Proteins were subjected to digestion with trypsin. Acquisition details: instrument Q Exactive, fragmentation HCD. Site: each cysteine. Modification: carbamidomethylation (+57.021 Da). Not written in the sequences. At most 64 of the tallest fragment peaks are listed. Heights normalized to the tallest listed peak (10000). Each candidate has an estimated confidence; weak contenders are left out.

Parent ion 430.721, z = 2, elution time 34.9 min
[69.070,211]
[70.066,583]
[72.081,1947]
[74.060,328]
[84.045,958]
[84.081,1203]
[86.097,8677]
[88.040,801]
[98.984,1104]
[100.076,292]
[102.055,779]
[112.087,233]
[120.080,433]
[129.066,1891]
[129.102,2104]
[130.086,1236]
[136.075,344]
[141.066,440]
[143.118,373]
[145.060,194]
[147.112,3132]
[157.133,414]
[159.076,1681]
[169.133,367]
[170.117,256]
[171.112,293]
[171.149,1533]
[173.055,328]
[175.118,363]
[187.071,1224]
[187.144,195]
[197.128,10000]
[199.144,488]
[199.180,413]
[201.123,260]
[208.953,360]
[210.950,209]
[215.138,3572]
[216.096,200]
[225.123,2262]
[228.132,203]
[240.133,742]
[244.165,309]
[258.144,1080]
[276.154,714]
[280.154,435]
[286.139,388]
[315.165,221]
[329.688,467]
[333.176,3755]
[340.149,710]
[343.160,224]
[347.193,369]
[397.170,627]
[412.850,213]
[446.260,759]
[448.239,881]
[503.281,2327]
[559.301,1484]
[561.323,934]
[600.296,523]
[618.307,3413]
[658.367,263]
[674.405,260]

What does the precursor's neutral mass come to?
The calculation (m/z − 1.00728) × 2 returns 859.427 Da.

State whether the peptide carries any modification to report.
The answer is no.

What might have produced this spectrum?
EIDGLGEK
Posterior probability: 99%

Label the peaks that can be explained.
{"86.097": "imm L/I", "333.176": "y3", "215.138": "a2", "618.307": "y6", "147.112": "y1", "503.281": "y5", "225.123": "b2-H2O", "129.102": "y1-H2O", "159.076": "int. GE-CO", "130.086": "y1-NH3", "187.071": "int. GE", "84.081": "imm K-NH3", "258.144": "y2-H2O", "84.045": "imm E-H2O", "88.040": "imm D", "102.055": "a1", "446.260": "y4", "276.154": "y2", "340.149": "b3-H2O", "397.170": "b4-H2O", "600.296": "y6-H2O", "286.139": "int. IDG", "143.118": "int. GL-CO", "173.055": "int. DG", "171.112": "int. GL", "343.160": "int. DGLG", "315.165": "y3-H2O", "228.132": "int. GLG", "145.060": "int. DG-CO"}

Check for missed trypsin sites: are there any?
There are none.

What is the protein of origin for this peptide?
EH domain-containing and endocytosis protein 1 (EDE1, P34216), residues 766 to 773.

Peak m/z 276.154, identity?
Assignment for m/z 276.154: y2, i.e. the last 2 residues (EK), charge 1+.